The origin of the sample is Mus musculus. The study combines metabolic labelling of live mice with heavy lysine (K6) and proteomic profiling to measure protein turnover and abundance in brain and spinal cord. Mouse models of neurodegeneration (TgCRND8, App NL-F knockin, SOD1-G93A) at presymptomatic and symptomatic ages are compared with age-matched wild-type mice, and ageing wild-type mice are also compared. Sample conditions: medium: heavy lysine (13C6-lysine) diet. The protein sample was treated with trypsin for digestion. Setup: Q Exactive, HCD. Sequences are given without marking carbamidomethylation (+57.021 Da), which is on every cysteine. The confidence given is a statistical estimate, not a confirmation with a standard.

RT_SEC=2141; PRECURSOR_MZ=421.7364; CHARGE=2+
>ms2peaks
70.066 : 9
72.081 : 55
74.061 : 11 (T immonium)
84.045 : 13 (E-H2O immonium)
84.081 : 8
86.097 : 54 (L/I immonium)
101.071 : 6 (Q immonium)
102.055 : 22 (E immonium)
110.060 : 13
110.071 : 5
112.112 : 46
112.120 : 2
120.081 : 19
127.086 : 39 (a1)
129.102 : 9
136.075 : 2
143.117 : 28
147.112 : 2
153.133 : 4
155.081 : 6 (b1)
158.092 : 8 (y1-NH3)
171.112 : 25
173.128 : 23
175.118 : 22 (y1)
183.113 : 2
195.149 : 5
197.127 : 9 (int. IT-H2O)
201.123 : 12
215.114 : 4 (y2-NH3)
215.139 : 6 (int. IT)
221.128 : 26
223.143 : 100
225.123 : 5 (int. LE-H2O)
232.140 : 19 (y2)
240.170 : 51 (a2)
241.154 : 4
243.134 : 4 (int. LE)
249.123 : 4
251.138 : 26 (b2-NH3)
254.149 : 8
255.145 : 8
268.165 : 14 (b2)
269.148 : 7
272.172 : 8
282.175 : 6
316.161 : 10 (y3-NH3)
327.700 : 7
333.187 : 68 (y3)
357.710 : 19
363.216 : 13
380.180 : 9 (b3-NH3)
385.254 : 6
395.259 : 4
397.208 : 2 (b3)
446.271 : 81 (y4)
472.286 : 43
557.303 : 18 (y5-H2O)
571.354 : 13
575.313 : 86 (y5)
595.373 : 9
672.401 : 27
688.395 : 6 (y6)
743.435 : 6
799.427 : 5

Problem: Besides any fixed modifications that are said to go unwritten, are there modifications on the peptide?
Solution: Yes, the peptide is modified: an acetaldehyde adduct on the N-terminus.

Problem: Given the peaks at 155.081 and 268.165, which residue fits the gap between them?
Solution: The spacing of 113.084 matches leucine or isoleucine (L/I), whose residue mass is 113.084.

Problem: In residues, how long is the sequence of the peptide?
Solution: A total of 7 residues.

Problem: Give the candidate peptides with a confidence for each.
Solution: (+26)-QLEITGR
Reliability: good